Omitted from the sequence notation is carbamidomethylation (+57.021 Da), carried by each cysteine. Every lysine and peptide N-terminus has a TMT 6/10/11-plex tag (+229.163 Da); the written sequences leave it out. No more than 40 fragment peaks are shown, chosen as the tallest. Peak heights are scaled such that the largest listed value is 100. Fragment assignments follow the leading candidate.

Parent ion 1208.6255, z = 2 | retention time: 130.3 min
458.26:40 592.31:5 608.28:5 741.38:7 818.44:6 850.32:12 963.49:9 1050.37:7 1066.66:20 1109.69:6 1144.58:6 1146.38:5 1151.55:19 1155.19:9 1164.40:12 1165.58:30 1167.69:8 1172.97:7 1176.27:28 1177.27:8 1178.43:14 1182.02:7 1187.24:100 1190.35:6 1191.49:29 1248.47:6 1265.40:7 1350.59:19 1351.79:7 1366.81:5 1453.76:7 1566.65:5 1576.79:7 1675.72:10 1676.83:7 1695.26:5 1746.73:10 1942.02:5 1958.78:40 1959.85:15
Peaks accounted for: 458.26: y4 | 741.38: y7 | 1066.66: y10 | 1366.81: y12 | 1453.76: y13 | 1566.65: y14 | 608.28: b4 | 850.32: b6 | 963.49: b7 | 1050.37: b8 | 1164.40: b9 | 1350.59: b10 | 1576.79: b12 | 1675.72: b13 | 1746.73: b14 | 1958.78: b16 | 1146.38: b9-H2O | 1942.02: b16-NH3 | 1351.79: b10 13C | 1676.83: b13 13C | 1959.85: b16 13C
Sequence: ASGYLELSNWPEVAPDPSVR
P(correct): 0.99
Modified residues: only the fixed ones; Mass error: +3.8 ppm; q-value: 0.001; Precursor neutral mass: 2415.236 Da; Residues the ladder does not order: A1-Y4, L5-E6, P11-E12, P15-D16, P17-R20

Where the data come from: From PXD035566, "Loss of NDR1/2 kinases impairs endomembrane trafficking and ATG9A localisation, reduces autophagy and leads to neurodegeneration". The specimen is from Mus musculus. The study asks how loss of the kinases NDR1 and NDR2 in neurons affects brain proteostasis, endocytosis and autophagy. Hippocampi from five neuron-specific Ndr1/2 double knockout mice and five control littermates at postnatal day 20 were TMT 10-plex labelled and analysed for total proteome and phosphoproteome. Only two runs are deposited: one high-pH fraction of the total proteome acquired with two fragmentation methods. Sample details: strain: C57BL/6J background; material: hippocampus; time: postnatal day 20; extract: total proteome (phospho-enrichment flow-through), high-pH reversed-phase fraction; tmt mix: 5 control and 5 Ndr1/2 double knockout hippocampi; fraction: high-pH fraction 4. enzyme=trypsin. The instrument in this experiment was Orbitrap Eclipse; ions were fragmented by CID. Low-resolution MS/MS; allow 0.5 m/z on fragment masses.